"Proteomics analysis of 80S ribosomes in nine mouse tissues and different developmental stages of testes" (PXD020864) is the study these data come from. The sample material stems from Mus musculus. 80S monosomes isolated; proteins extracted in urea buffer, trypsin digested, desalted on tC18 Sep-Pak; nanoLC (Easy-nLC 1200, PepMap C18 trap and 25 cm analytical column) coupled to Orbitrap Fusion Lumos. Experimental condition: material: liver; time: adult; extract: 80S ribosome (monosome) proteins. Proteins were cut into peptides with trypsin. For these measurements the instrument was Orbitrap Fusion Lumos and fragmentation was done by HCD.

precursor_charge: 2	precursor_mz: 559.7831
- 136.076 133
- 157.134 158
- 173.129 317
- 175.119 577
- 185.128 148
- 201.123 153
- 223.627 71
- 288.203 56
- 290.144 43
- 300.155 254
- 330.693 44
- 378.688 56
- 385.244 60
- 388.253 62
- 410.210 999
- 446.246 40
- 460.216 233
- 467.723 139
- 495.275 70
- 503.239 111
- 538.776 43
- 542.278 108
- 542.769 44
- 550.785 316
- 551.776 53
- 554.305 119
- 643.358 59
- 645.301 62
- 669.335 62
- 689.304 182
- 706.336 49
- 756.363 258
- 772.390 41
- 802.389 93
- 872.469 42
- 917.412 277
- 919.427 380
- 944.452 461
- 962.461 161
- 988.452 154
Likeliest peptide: LADLMERDR 0.99
Modifications: none
Formula: C45H79N15O16S
Error: -3.0 ppm
Order not fixed by the main ion series: M5-E6
Marked peaks: 175.119 is y1, 290.144 is y2, 446.246 is y3, 706.336 is y5, 410.210 is y6^2, 467.723 is y7^2, 503.239 is y8^2, 185.128 is b2, 300.155 is b3, 944.452 is b8, 689.304 is y5-NH3, 802.389 is y6-NH3, 917.412 is y7-NH3, 988.452 is y8-NH3, 157.134 is a2, 550.785 is prec-H2O^2